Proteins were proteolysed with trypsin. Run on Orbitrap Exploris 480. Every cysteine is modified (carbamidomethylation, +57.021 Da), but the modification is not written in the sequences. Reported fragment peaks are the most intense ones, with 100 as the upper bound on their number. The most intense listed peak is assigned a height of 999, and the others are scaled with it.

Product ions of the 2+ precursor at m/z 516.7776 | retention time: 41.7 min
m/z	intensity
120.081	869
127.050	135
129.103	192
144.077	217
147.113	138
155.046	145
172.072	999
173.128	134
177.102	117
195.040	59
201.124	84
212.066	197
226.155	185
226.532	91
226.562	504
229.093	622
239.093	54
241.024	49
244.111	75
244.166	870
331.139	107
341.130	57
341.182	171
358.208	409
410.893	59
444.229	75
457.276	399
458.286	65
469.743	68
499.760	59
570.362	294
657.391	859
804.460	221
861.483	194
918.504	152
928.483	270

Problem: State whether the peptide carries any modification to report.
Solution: No, none to report.

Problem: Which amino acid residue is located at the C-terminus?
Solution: K (lysine).

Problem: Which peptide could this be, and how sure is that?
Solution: NGGFSIVNPK
Match confidence: almost certain, 99%
Competing matches: none found

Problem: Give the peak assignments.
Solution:
- 120.08: immonium F
- 129.10: y(1)-H2O
- 144.08: a(2)
- 147.11: y(1)
- 155.05: b(2)-NH3
- 172.07: b(2)
- 173.13: SI-CO internal
- 201.12: SI internal
- 212.07: b(3)-NH3
- 226.16: y(2)-H2O
- 229.09: b(3)
- 244.17: y(2)
- 341.18: y(3)-NH3
- 358.21: y(3)
- 457.28: y(4)
- 570.36: y(5)
- 657.39: y(6)
- 804.46: y(7)
- 861.48: y(8)
- 918.50: y(9)

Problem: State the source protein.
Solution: ABC-type transport system, substrate-binding protein (SAMN02745226_01746, A0A1M7T9A5), residues 232 to 241.

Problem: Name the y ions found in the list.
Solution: y1, y2, y3, y4, y5, y6, y7, y8 and y9.